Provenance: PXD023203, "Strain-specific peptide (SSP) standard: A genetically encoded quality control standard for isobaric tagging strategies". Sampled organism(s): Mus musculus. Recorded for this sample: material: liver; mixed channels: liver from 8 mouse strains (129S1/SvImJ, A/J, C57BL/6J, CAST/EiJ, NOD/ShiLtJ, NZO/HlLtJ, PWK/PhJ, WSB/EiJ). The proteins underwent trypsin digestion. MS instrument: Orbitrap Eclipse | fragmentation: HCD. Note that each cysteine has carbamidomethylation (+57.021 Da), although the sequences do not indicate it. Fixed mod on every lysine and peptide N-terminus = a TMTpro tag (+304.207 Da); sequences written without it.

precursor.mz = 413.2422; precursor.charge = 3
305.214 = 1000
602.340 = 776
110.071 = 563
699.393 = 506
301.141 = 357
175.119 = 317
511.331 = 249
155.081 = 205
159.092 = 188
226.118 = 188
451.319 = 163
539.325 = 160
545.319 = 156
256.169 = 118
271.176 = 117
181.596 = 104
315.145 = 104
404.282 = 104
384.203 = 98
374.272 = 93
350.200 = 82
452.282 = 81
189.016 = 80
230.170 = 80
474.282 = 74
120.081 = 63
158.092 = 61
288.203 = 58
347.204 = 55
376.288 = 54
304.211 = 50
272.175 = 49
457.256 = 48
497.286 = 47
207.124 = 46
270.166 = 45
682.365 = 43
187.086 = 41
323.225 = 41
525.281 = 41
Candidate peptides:
1. PHPGAWLR (prob. 99%)
PTMs: only the fixed ones
Chemical formula: C52[13C]7H89N15[15N]2O12
Calculated monoisotopic mass: 1236.7052 Da
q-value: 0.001
Protein match: GDH/6PGL endoplasmic bifunctional protein (H6pd, Q8CFX1)
Position in protein: 159-166
Neutral mass: 1236.705 Da
Fragment matches:
305.214 = 1000 [whole tag]
602.340 = 776 [y5]
110.071 = 563 [imm(H)]
699.393 = 506 [y6]
301.141 = 357 [n/a]
175.119 = 317 [y1]
511.331 = 249 [a2]
155.081 = 205 [PG internal]
159.092 = 188 [imm(W)]
226.118 = 188 [PGA internal]
451.319 = 163 [n/a]
539.325 = 160 [b2]
545.319 = 156 [y4]
256.169 = 118 [n/a]
271.176 = 117 [y2-NH3]
181.596 = 104 [n/a]
315.145 = 104 [GAW internal]
404.282 = 104 [n/a]
384.203 = 98 [n/a]
374.272 = 93 [a1]
350.200 = 82 [y6++]
452.282 = 81 [n/a]
189.016 = 80 [n/a]
230.170 = 80 [n/a]
474.282 = 74 [y3]
120.081 = 63 [n/a]
158.092 = 61 [y1-NH3]
288.203 = 58 [y2]
347.204 = 55 [b4++]
376.288 = 54 [n/a]
304.211 = 50 [n/a]
272.175 = 49 [n/a]
457.256 = 48 [y3-NH3]
497.286 = 47 [n/a]
207.124 = 46 [n/a]
270.166 = 45 [b2++]
682.365 = 43 [y6-NH3]
187.086 = 41 [n/a]
323.225 = 41 [n/a]
525.281 = 41 [PGAWL internal]